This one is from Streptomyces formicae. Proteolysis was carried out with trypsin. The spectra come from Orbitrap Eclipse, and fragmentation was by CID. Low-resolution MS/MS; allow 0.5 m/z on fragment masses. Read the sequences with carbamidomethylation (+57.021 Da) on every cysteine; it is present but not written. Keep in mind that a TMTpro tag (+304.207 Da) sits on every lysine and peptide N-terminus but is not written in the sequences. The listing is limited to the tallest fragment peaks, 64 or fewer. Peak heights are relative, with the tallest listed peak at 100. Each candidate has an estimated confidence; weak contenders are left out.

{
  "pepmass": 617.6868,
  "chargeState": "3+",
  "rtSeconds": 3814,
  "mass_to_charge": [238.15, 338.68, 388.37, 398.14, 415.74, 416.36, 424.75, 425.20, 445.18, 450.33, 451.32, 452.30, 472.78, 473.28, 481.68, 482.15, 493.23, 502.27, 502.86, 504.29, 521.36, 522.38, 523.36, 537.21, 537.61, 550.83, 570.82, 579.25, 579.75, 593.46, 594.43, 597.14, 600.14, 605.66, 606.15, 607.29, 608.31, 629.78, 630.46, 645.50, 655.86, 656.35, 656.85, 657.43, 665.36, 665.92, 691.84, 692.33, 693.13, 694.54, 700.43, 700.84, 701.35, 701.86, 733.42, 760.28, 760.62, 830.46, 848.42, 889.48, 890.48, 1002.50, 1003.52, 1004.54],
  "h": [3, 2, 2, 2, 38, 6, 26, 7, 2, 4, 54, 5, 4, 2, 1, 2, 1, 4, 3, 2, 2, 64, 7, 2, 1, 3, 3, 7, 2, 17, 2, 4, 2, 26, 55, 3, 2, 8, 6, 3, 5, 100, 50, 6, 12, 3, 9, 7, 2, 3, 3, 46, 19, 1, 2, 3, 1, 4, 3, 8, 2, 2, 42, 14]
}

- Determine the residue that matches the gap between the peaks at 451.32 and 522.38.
  The distance between the peaks is 71.06, which fits the residue mass of alanine (A), 71.04.

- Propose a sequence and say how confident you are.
  LNIDENPGTAAK (prob. 99%)

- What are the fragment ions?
  415.74 is y6-H2O 2+; 424.75 is y6 2+; 451.32 is y1; 452.30 is y1 isotope; 502.27 is b6 2+; 522.38 is y2; 523.36 is y2 isotope; 550.83 is b7 2+; 593.46 is y3; 594.43 is y3 isotope; 645.50 is b3; 656.35 is b10-H2O 2+; 665.36 is b10 2+; 691.84 is b11-H2O 2+; 694.54 is y4; 700.84 is b11 2+; 830.46 is y6-H2O; 889.48 is b5; 890.48 is b5 isotope; 1003.52 is b6; 1004.54 is b6 isotope

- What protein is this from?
  Thioredoxin (KY5_4054, A0A291QBS1), residues 59 to 70.

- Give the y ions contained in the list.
  y1, y2, y3, y4 and y6.

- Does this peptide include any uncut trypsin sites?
  It has none.